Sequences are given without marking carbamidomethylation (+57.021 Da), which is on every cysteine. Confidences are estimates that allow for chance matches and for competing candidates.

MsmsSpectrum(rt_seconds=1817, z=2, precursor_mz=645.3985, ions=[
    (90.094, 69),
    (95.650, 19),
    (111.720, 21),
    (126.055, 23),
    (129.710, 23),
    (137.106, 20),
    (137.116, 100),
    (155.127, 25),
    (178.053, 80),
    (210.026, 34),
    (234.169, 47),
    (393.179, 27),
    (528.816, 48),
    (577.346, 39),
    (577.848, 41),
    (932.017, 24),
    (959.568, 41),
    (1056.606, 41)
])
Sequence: K(+8)PPPSK(+8)EELLK(+8)
Estimated confidence: high, 85%
Calculated monoisotopic mass: 1288.7817 Da | Share of listed intensity explained: 53% | Backbone bonds with an ion: 4 of 10 | Species: Homo sapiens | Stretches of unproven order: P4-L10
Annotation: 155.127 = y1, 959.568 = y8, 1056.606 = y9, 528.816 = y9^2, 577.346 = y10^2, 234.169 = b2, 137.116 = y1-H2O, 577.848 = y10^2 isotope

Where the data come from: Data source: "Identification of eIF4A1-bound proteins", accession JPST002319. Derived from Homo sapiens. Experimental condition: strain: HEK293; material: cells; extract: streptavidin pulldown; silac mix: light naive cells vs heavy SBP-tagged eIF4A1-expressing cells. The digestion used trypsin. Mass spectrometer: Q Exactive.